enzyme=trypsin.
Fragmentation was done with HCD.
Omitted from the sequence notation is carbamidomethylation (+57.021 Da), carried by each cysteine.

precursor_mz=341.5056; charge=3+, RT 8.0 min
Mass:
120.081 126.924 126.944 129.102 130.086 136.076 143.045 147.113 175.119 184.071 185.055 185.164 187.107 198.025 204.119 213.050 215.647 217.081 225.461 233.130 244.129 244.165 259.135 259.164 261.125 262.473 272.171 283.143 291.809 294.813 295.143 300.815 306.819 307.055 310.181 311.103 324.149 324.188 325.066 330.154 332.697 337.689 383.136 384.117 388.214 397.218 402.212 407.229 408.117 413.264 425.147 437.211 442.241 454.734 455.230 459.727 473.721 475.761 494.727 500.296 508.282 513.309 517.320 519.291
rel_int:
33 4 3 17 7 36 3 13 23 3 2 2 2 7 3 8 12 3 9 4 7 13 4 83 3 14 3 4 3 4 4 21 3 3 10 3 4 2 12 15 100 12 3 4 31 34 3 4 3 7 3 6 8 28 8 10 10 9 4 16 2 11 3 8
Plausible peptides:
1. NDEFSVRR (99%)
Molecular formula: C42H67N15O15
Error: +0.8 ppm
Backbone bonds with an ion: 6 of 7
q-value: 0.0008
Precursor neutral mass: 1021.495 Da
Residues the ladder does not order: V6-R7
Peak annotations: Imm-F (120.081), y1 (175.119), internal SV (187.107), b2-NH3 (213.050), y3²⁺ (215.647), y4²⁺ (259.164), y5-NH3²⁺ (324.188), y5²⁺ (332.697), y6-H2O²⁺ (388.214), y6²⁺ (397.218), y3-NH3 (413.264), y7²⁺ (454.734), y4-NH3 (500.296), y4 (517.320)